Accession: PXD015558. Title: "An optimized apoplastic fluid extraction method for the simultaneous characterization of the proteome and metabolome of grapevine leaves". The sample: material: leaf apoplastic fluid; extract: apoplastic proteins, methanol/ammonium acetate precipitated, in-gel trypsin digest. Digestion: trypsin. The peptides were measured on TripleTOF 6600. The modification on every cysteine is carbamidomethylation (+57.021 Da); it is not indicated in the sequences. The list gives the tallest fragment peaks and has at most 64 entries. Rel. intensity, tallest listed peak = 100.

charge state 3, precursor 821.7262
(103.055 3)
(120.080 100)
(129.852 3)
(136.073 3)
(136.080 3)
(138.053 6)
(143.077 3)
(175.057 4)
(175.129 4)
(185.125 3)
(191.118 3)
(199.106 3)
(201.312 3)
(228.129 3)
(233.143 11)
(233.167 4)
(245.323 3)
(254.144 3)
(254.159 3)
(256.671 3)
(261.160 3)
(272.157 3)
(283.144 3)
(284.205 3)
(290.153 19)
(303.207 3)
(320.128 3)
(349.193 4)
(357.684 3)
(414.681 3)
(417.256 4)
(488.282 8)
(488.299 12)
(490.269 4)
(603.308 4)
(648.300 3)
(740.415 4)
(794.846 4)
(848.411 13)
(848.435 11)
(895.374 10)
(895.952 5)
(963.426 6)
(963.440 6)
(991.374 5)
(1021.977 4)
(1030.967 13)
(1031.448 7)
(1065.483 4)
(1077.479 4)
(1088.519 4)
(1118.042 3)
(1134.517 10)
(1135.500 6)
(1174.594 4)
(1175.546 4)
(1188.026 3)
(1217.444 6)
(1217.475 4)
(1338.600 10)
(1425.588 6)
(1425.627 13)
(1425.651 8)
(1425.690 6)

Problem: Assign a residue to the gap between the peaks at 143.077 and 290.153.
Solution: The spacing of 147.076 matches phenylalanine (F), whose residue mass is 147.068.

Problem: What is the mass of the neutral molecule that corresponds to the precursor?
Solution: Neutral mass = 3 × (m/z − 1.00728) = 2462.157 Da.

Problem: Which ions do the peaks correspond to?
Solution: {"y2": 303.21, "y3": 417.26, "y4": 488.30, "y5": 603.31, "y8": 848.41, "y9": 963.44, "y10": 1077.48, "y11": 1134.52, "y13": 1338.60, "y14": 1425.63, "y15++": 794.85, "y17++": 895.37, "y20++": 1030.97, "b2": 143.08, "b3": 290.15, "b5": 490.27, "y20-H2O++": 1021.98, "y23-NH3++": 1188.03, "AL internal": 185.13, "LN internal": 228.13, "FL-CO internal": 233.17, "LSA-H2O internal": 254.14, "FL internal": 261.16, "LSA internal": 272.16, "F immonium": 120.08, "Y immonium": 136.07}

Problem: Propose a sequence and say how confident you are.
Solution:
#1 AAFLSALNSYSGFGNDGSTDANKR [99%]

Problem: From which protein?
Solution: chitinase (Chi4D, Q7XAU6), residues 92 to 115; the same sequence is also encoded elsewhere (other genes: 4).